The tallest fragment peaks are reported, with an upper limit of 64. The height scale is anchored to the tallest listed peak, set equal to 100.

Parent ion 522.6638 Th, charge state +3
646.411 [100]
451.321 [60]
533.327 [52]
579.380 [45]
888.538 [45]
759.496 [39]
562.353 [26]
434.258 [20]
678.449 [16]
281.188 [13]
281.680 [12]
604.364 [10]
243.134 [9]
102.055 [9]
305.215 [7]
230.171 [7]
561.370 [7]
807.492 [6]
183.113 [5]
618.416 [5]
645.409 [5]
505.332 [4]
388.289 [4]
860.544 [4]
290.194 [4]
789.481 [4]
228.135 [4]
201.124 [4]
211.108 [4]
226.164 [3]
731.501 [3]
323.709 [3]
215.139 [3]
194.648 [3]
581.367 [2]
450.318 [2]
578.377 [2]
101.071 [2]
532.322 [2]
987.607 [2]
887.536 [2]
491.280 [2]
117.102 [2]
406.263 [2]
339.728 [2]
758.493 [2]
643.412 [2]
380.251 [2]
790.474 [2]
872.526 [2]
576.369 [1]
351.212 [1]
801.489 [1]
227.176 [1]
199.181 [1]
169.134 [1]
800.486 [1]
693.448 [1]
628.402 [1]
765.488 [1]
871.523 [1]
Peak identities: 101.071 = immonium Q, 102.055 = immonium E, 199.181 = internal-LL-CO, 215.139 = internal-LE-CO, 226.164 = y1++, 227.176 = internal-LL, 228.135 = internal-VQ, 243.134 = internal-LE, 281.680 = y2-NH3++, 290.194 = y2++, 305.215 = whole tag, 339.728 = y3++, 406.263 = a1, 434.258 = b1, 451.321 = y1, 505.332 = a2, 533.327 = b2, 561.370 = y2-H2O, 562.353 = y2-NH3, 579.380 = y2, 618.416 = a3, 628.402 = b3-H2O, 646.411 = b3, 678.449 = y3, 731.501 = a4, 759.496 = b4, 789.481 = y4-H2O, 807.492 = y4, 860.544 = a5, 888.538 = b5, 987.607 = b6
Likeliest peptide: (+304.21)-EVLLEVQK(+304.21)
Conf.: 0.99
Other contenders: none
Modified residues: a TMTpro tag on the N-terminus and a TMTpro tag on K8; Molecular formula: C59[13C]14H126N12[15N]4O20; Precursor mass error: +0.7 ppm; Explained intensity: 85%; Cleavages seen: 7 of 7; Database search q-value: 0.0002; Source protein: Protein kinase C and casein kinase substrate in neurons protein 2 (Pacsin2, Q9WVE8); Position in protein: 246-253; Taxon: Mus musculus; Stretches of unproven order: none
Probably mixed in: (+304.21)-EGLPVALEK(+304.21) (3+), giving 491.280 = b2, 604.364 = b3, 693.448 = y3, 800.486 = b5, 871.523 = b6

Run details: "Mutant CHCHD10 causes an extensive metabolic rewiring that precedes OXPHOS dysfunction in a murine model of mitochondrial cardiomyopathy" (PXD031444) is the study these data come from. Species sampled: Mus musculus. Conditions of this sample: material: heart. Digestion enzyme: trypsin. Measured on Orbitrap Fusion Lumos (HCD).